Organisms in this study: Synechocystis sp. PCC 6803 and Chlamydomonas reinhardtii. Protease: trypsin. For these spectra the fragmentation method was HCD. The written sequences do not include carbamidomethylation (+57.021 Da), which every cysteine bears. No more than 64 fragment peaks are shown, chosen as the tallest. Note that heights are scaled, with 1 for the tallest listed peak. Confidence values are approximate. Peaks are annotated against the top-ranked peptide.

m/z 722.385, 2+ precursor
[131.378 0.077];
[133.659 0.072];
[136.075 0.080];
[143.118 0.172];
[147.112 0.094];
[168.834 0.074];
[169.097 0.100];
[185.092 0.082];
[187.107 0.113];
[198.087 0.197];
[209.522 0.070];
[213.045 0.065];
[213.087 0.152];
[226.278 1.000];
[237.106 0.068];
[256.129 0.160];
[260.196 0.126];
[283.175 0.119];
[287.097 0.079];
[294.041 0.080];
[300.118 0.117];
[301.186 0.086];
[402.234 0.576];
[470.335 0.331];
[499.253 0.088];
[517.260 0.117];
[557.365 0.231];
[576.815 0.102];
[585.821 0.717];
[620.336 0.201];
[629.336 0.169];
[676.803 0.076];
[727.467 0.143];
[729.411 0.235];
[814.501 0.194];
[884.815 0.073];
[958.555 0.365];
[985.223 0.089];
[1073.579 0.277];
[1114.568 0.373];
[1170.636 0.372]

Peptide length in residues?
15 residues.

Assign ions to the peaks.
* 147.112 = y1 +K
* 260.196 = y2 +L
* 470.335 = y4 +PL
* 557.365 = y5 +S
* 727.467 = y7 +GI
* 814.501 = y8 +S
* 958.555 = y10 +GS
* 1073.579 = y11 +D
* 1170.636 = y12 +P
* 585.821 = y12++
* 629.336 = y13++ +S
* 187.107 = b2 +VS
* 576.815 = y12-H2O++
* 620.336 = y13-H2O++
* 169.097 = b2-H2O
* 256.129 = b3-H2O
* 185.092 = int. SP
* 213.087 = int. PD
* 300.118 = int. SPD

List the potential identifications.
VSSPDGSSGISPLLK (prob. 99%)